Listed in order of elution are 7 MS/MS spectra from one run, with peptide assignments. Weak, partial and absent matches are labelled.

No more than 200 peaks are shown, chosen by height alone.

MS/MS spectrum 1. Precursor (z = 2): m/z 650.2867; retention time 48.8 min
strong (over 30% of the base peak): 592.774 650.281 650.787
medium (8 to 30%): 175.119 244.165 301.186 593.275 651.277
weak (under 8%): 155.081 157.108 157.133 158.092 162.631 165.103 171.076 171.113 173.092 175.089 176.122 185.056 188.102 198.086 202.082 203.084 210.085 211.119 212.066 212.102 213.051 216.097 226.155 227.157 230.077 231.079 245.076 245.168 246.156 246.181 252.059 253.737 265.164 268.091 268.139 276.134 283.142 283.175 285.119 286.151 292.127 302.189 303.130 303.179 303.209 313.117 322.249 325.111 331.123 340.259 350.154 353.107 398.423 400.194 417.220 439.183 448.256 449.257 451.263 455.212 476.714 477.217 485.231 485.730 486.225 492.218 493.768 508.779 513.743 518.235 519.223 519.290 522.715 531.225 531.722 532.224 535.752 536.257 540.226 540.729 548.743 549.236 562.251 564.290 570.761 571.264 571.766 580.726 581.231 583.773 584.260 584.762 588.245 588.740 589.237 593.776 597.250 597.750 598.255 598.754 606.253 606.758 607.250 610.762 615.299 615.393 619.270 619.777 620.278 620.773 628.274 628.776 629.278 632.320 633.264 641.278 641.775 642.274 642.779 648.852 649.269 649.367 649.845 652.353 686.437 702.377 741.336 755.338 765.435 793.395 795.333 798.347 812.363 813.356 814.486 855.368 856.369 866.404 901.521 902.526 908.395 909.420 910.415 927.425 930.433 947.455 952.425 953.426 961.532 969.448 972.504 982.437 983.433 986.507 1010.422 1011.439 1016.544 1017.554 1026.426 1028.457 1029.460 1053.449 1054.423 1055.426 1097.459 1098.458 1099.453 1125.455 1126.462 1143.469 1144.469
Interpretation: no confident match

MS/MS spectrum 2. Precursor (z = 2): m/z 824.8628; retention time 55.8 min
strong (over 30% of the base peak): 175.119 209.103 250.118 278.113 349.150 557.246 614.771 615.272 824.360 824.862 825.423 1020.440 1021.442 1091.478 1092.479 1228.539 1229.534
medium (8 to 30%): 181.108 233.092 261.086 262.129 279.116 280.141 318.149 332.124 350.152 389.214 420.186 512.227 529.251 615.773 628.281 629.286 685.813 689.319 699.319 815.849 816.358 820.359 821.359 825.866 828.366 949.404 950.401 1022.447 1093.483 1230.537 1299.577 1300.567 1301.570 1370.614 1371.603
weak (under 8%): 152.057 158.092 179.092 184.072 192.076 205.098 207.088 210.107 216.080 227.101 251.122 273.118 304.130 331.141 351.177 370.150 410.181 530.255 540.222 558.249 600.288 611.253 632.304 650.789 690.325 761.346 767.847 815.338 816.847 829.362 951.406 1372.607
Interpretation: NYAAHAAEMGNEVDR at M+1
Reliability: confident, 99%
Share of listed intensity explained: 85%
Bond coverage: 11 of 14
Source protein: Fumarylacetoacetate hydrolase family protein (SPO3691, Q5LM73)
Species: Ruegeria pomeroyi
Order not fixed by the main ion series: N1-Y2, N11-E12, V13-D14
Annotated peaks: 175.12 = y1 | 389.21 = y3 | 632.30 = y5 | 689.32 = y6 | 820.36 = y7 | 949.40 = y8 | 1020.44 = y9 | 1091.48 = y10 | 1228.54 = y11 | 614.77 = y11(2+) | 1299.58 = y12 | 1370.61 = y13 | 685.81 = y13(2+) | 278.11 = b2 | 349.15 = b3 | 420.19 = b4 | 557.25 = b5 | 628.28 = b6 | 699.32 = b7 | 828.37 = b8 | 158.09 = y1-17 | 273.12 = y2-17 | 615.27 = y5-17 | 261.09 = b2-17 | 331.14 = b3-18 | 332.12 = b3-17 | 540.22 = b5-17 | 611.25 = b6-17 | 250.12 = a2 | 529.25 = a5 | 600.29 = a6 | 815.85 = precursor-17(2+) | 824.36 = precursor(2+) | 181.11 = int AH-28 | 209.10 = int AH | 280.14 = int AAH | 351.18 = int AAHA | 210.11 = int AH M+1 | 251.12 = a2 M+1 | 279.12 = b2 M+1 | 350.15 = b3 M+1 | 530.26 = a5 M+1 | 558.25 = b5 M+1 | 629.29 = b6 M+1 | 690.33 = y6 M+1 | 821.36 = y7 M+1 | 824.86 = precursor(2+) M+1 | 829.36 = b8 M+1 | 950.40 = y8 M+1 | 951.41 = y8 M+2 | 1021.44 = y9 M+1 | 1022.45 = y9 M+2 | 1092.48 = y10 M+1 | 1093.48 = y10 M+2 | 1229.53 = y11 M+1 | 1230.54 = y11 M+2

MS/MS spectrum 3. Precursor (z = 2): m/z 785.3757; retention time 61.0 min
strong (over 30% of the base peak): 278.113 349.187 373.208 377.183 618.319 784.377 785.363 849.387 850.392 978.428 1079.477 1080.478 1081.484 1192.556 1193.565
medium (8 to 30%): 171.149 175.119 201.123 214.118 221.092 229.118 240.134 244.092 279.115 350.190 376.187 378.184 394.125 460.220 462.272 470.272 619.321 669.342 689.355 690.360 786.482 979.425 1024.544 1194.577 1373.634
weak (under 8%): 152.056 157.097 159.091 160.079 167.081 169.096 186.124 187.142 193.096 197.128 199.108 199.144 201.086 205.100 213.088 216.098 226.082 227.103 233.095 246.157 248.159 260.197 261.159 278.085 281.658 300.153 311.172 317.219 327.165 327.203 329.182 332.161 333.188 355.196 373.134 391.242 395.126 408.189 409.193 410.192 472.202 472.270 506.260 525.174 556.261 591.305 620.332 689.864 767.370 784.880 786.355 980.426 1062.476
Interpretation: YGGVITEC[+57.0215]APSTSAR at M+1
Reliability: confident, 99%
Share of listed intensity explained: 64%
Bond coverage: 11 of 14
Source protein: Pyridoxal-phosphate dependent enzyme (SPOA0145, Q5LL82)
Species: Ruegeria pomeroyi
Order not fixed by the main ion series: Y1-G2, P10-T12
Annotated peaks: 175.12 = y1 | 246.16 = y2 | 333.19 = y3 | 618.32 = y6 | 689.36 = y7 | 849.39 = y8 | 978.43 = y9 | 1079.48 = y10 | 1192.56 = y11 | 221.09 = b2 | 278.11 = b3 | 377.18 = b4 | 193.10 = a2 | 349.19 = a4 | 157.10 = int GV | 169.10 = int AP | 214.12 = int GGV | 327.20 = int GGVI | 279.12 = b3 M+1 | 350.19 = a4 M+1 | 378.18 = b4 M+1 | 619.32 = y6 M+1 | 690.36 = y7 M+1 | 850.39 = y8 M+1 | 979.43 = y9 M+1 | 980.43 = y9 M+2 | 1080.48 = y10 M+1 | 1081.48 = y10 M+2 | 1193.57 = y11 M+1 | 1194.58 = y11 M+2

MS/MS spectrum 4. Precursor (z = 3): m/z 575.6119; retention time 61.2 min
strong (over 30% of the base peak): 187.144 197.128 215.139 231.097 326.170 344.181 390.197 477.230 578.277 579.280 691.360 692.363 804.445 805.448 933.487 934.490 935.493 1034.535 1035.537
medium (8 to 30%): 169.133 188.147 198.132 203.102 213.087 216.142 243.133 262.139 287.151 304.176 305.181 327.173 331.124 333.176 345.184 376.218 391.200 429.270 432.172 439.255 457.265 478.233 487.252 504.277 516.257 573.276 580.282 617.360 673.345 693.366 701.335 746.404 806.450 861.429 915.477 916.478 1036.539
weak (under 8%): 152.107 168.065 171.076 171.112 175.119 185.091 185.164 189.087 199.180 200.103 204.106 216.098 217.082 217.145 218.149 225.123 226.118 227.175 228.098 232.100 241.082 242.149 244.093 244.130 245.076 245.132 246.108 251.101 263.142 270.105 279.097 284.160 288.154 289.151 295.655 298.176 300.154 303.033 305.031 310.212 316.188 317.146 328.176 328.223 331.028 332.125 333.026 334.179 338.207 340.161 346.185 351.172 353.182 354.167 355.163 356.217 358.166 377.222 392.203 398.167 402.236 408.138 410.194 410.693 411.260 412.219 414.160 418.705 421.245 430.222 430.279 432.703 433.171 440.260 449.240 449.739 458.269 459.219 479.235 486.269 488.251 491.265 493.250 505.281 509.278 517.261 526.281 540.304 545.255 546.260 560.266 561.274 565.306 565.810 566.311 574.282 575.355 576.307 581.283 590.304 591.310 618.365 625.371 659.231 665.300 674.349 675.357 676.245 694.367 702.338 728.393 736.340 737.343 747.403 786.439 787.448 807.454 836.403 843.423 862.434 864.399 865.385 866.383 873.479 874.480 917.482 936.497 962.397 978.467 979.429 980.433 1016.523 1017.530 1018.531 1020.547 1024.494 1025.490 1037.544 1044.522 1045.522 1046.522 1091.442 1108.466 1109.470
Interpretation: FRPN[+0.9840]GQYDEIQASAK
Reliability: fairly confident, 90%
Share of listed intensity explained: 12%
Bond coverage: 10 of 14
Source protein: NADH ubiquinone oxidoreductase, putative (SPO3772, Q5LLZ2)
Species: Ruegeria pomeroyi
Order not fixed by the main ion series: F1-R2, P3-N4, A12-S13, A14-K15
Annotated peaks: 218.15 = y2 | 376.22 = y4 | 504.28 = y5 | 617.36 = y6 | 746.40 = y7 | 861.43 = y8 | 1024.49 = y9 | 304.18 = b2 | 516.26 = b4 | 573.28 = b5 | 701.34 = b6 | 351.17 = b6(2+) | 864.40 = b7 | 432.70 = b7(2+) | 979.43 = b8 | 1108.47 = b9 | 486.27 = y5-18 | 487.25 = y5-17 | 244.13 = y5-17(2+) | 728.39 = y7-18 | 843.42 = y8-18 | 287.15 = b2-17 | 962.40 = b8-17 | 1091.44 = b9-17 | 673.35 = a6 | 836.40 = a7 | 288.15 = b2-17 M+1 | 377.22 = y4 M+1 | 488.25 = y5-17 M+1 | 505.28 = y5 M+1 | 517.26 = b4 M+1 | 574.28 = b5 M+1 | 618.37 = y6 M+1 | 674.35 = a6 M+1 | 675.36 = a6 M+2 | 702.34 = b6 M+1 | 747.40 = y7 M+1 | 862.43 = y8 M+1 | 980.43 = b8 M+1 | 1025.49 = y9 M+1 | 1109.47 = b9 M+1

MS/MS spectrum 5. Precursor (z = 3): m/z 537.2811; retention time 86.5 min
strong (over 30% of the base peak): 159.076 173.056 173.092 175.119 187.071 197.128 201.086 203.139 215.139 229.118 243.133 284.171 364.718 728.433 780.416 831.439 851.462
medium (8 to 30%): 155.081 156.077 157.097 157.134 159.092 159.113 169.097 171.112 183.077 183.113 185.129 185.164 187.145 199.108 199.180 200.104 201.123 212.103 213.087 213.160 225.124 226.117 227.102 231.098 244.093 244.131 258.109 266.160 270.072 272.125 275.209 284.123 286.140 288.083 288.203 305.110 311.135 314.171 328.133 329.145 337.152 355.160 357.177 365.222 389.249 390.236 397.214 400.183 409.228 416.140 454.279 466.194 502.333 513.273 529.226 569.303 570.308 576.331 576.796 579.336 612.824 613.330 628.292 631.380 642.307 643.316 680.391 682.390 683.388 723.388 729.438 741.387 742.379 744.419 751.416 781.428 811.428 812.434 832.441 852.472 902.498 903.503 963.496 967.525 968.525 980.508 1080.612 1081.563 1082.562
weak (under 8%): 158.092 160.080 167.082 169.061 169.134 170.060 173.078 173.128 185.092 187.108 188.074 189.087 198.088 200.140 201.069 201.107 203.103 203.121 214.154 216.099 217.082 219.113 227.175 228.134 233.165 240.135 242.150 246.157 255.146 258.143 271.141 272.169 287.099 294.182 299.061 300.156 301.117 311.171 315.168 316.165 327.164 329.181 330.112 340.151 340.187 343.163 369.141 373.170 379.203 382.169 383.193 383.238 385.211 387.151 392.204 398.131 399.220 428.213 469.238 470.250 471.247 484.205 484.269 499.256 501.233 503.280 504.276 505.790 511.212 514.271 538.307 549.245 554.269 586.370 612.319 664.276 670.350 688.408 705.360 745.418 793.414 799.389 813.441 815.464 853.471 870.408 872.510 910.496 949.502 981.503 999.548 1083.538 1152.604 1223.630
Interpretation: DGDQIIGVEIDAVHK at M+1
Reliability: confident, 99%
Share of listed intensity explained: 17%
Bond coverage: 12 of 14
Source protein: Phytase-like domain-containing protein (SPO0125, Q5LWS5)
Species: Ruegeria pomeroyi
Order not fixed by the main ion series: D1-G2, H14-K15
Annotated peaks: 284.17 = y2 | 383.24 = y3 | 454.28 = y4 | 569.30 = y5 | 682.39 = y6 | 811.43 = y7 | 910.50 = y8 | 967.53 = y9 | 484.27 = y9(2+) | 1080.61 = y10 | 173.06 = b2 | 288.08 = b3 | 416.14 = b4 | 529.23 = b5 | 642.31 = b6 | 266.16 = y2-18 | 793.41 = y7-18 | 397.21 = y7-18(2+) | 949.50 = y9-18 | 270.07 = b3-18 | 398.13 = b4-18 | 511.21 = b5-18 | 501.23 = a5 | 570.31 = y5 M+1 | 643.32 = b6 M+1 | 683.39 = y6 M+1 | 812.43 = y7 M+1 | 813.44 = y7 M+2 | 968.53 = y9 M+1

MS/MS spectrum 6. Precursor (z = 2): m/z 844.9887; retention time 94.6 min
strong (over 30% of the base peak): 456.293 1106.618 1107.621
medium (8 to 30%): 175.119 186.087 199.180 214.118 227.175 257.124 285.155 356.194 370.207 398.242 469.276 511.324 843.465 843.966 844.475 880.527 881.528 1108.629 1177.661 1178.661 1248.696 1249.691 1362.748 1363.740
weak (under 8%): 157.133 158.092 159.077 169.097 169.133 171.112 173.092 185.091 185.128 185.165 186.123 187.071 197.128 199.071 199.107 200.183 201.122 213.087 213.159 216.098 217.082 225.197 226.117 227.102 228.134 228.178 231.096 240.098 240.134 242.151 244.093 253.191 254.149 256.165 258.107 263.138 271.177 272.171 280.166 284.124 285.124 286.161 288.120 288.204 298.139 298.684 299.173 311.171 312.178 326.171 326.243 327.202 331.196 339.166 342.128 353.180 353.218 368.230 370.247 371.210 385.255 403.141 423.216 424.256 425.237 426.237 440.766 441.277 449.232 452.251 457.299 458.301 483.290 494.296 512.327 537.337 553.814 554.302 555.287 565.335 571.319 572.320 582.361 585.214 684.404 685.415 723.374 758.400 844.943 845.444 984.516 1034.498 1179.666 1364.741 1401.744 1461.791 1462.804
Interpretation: IIVNAAPEPVIDAPLR at M+1
Reliability: confident, 99%
Share of listed intensity explained: 76%
Bond coverage: 12 of 15
Source protein: PKD domain protein (SPO0571, Q5LVX4)
Species: Ruegeria pomeroyi
Order not fixed by the main ion series: P7-E8, P9-V10
Annotated peaks: 175.12 = y1 | 288.20 = y2 | 385.26 = y3 | 456.29 = y4 | 571.32 = y5 | 684.40 = y6 | 880.53 = y8 | 440.77 = y8(2+) | 1106.62 = y10 | 553.81 = y10(2+) | 1177.66 = y11 | 1248.70 = y12 | 1362.75 = y13 | 227.18 = b2 | 326.24 = b3 | 511.32 = b5 | 582.36 = b6 | 158.09 = y1-17 | 271.18 = y2-17 | 368.23 = y3-17 | 494.30 = b5-17 | 565.34 = b6-17 | 199.18 = a2 | 159.08 = int DA-28 | 169.10 = int AP | 169.13 = int PV-28 | 185.17 = int IV-28 | 186.09 = int NA | 186.12 = int VN-28 | 187.07 = int DA | 197.13 = int PV | 199.11 = int PE-28 | 213.16 = int IV | 214.12 = int VN | 227.10 = int PE | 240.13 = int AAP | 257.12 = int NAA | 284.12 = int DAP | 285.16 = int VNA | 298.14 = int APE | 326.17 = int EPV | 327.20 = int IVN | 356.19 = int VNAA | 398.24 = int IVNA | 425.24 = int PVID | 200.18 = a2 M+1 | 228.18 = b2 M+1 | 286.16 = int VNA M+1 | 457.30 = y4 M+1 | 458.30 = y4 M+2 | 512.33 = b5 M+1 | 572.32 = y5 M+1 | 881.53 = y8 M+1 | 1107.62 = y10 M+1 | 1108.63 = y10 M+2 | 1178.66 = y11 M+1 | 1179.67 = y11 M+2 | 1249.69 = y12 M+1 | 1363.74 = y13 M+1 | 1364.74 = y13 M+2

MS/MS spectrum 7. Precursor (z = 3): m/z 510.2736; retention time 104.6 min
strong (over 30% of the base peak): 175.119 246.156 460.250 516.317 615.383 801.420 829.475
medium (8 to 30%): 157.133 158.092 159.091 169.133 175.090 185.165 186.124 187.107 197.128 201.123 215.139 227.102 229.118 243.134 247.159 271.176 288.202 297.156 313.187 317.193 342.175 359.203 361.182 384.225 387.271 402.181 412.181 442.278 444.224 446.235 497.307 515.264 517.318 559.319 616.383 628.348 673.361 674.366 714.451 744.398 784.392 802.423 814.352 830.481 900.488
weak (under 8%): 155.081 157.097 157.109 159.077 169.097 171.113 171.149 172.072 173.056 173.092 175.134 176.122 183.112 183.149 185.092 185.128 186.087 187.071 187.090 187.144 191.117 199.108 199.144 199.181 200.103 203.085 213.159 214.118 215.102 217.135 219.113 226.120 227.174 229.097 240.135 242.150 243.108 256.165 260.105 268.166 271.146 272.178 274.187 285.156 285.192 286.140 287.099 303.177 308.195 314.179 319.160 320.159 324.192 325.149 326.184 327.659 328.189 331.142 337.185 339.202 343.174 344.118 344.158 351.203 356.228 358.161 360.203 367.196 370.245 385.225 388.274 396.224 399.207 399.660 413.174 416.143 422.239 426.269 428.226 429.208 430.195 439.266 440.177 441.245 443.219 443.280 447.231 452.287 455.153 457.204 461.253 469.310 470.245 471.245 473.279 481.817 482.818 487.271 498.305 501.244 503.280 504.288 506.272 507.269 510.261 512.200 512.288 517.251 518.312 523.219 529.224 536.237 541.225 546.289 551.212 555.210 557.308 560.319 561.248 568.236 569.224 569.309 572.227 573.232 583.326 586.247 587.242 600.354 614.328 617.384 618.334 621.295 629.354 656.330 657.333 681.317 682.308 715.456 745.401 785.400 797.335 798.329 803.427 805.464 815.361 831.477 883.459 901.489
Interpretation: LEDGNGLDVVEVLR at M+1
Reliability: confident, 99%
Share of listed intensity explained: 31%
Bond coverage: 11 of 13
Source protein: Photosynthetic apparatus regulatory protein RegA (regA, A0A5C6)
Species: Ruegeria pomeroyi
Order not fixed by the main ion series: L1-E2, G4-N5
Annotated peaks: 175.12 = y1 | 288.20 = y2 | 387.27 = y3 | 516.32 = y4 | 615.38 = y5 | 308.20 = y5(2+) | 714.45 = y6 | 829.48 = y7 | 243.13 = b2 | 358.16 = b3 | 529.22 = b5 | 586.25 = b6 | 814.35 = b8 | 157.11 = y1-18 | 158.09 = y1-17 | 271.18 = y2-17 | 370.25 = y3-17 | 498.31 = y4-18 | 512.20 = b5-17 | 568.24 = b6-18 | 569.22 = b6-17 | 681.32 = b7-18 | 682.31 = b7-17 | 797.34 = b8-17 | 215.14 = a2 | 285.16 = int NGL | 286.14 = int GLD | 287.10 = int DGN | 328.19 = int LDV | 342.18 = int GNGL | 344.12 = int DGNG | 416.14 = int EDGN | 176.12 = y1 M+1 | 272.18 = y2-17 M+1 | 388.27 = y3 M+1 | 517.32 = y4 M+1 | 616.38 = y5 M+1 | 617.38 = y5 M+2 | 715.46 = y6 M+1 | 815.36 = b8 M+1 | 830.48 = y7 M+1 | 831.48 = y7 M+2

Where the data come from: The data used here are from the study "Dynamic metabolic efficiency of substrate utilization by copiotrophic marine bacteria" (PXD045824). The study's record names Alteromonas macleodii and Ruegeria pomeroyi DSS-3. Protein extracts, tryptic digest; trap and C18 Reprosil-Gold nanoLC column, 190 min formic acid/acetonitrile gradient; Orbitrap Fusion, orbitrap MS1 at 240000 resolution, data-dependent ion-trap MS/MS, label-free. Sample conditions: strain: DSS-3; material: cells; medium: acetate. Cleavage enzyme: trypsin. The instrument used was Orbitrap Fusion.